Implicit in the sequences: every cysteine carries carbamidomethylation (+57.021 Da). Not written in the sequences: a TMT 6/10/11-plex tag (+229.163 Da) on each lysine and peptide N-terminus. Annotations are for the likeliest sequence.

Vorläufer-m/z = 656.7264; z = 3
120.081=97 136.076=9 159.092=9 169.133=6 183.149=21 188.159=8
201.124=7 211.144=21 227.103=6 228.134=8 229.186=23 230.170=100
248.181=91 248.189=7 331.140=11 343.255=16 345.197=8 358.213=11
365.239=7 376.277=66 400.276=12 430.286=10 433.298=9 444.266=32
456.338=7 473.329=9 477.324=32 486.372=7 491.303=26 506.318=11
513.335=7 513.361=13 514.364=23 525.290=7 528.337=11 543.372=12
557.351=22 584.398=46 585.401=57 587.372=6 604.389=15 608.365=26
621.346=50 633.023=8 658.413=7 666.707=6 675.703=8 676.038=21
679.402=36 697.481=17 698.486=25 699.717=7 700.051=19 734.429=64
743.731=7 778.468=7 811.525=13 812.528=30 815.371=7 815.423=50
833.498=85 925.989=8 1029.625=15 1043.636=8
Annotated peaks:
| m/z | ion |
|---|---|
| 376.277 | y1 +K |
| 477.324 | y2 +T |
| 608.365 | y3 +M |
| 679.402 | y4 +A |
| 778.468 | y5 +V |
| 506.318 | b2 +YI |
| 621.346 | b3 +D |
| 734.429 | b4 +L |
| 833.498 | b5 +V |
| 1043.636 | b7 +PL |
| 365.239 | a1 |
| 358.213 | internal-PLF |
| 120.081 | imm. F |
| 136.076 | imm. Y |
| 230.170 | tag ion |
Leading candidate: YIDLVPLFVAMTK (98%)
Formula: C89[13C]8H156N16[15N]2O22S; Mass error: +0.1 ppm; From protein: WD repeat-containing protein 35 (Wdr35, A6N6J5); Residues whose order the peaks leave open: Y1-I2, P6-L7

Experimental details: The material is from Rattus norvegicus. Sample details: material: whole brain. Digestion protease: trypsin. The instrument in this experiment was Orbitrap Fusion; ions were fragmented by HCD.